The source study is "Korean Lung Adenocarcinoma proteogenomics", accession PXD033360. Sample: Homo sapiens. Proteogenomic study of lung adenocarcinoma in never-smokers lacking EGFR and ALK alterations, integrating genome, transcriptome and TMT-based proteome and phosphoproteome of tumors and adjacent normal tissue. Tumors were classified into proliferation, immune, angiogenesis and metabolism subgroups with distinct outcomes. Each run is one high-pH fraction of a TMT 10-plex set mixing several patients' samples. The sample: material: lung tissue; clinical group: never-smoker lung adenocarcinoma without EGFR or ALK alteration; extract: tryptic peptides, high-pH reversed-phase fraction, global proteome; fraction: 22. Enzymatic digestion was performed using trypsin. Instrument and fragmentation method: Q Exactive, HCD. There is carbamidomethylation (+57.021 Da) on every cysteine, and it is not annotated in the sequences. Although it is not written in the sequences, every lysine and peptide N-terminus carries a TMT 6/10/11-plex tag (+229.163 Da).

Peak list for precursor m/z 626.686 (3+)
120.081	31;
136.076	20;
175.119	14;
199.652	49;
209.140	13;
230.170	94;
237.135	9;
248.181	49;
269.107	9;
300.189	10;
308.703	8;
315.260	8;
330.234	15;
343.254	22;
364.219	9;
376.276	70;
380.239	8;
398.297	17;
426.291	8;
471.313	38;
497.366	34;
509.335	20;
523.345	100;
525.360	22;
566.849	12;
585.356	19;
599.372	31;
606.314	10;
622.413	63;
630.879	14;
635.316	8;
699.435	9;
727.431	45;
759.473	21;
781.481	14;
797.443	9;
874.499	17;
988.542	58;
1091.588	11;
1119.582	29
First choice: LQQQFNMHVFK (prob. 0.99)
Mods: only the fixed ones
Molecular formula: C81[13C]8H138N20[15N]2O20S
Monoisotopic mass: 1877.0388 Da
Backbone bonds with an ion: 10 of 10
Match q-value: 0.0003
Assigned peaks:
mz,ion
376.276,y1 +K
523.345,y2 +F
622.413,y3 +V
759.473,y4 +H
380.239,y4^2
343.254,b1 +L
471.313,b2 +Q
599.372,b3 +Q
727.431,b4 +Q
874.499,b5 +F
988.542,b6 +N
1119.582,b7 +M
315.260,a1
699.435,a4
1091.588,a7
209.140,int(HV-28)
237.135,int(HV)
269.107,int(MH)
120.081,Imm-F
230.170,intact tag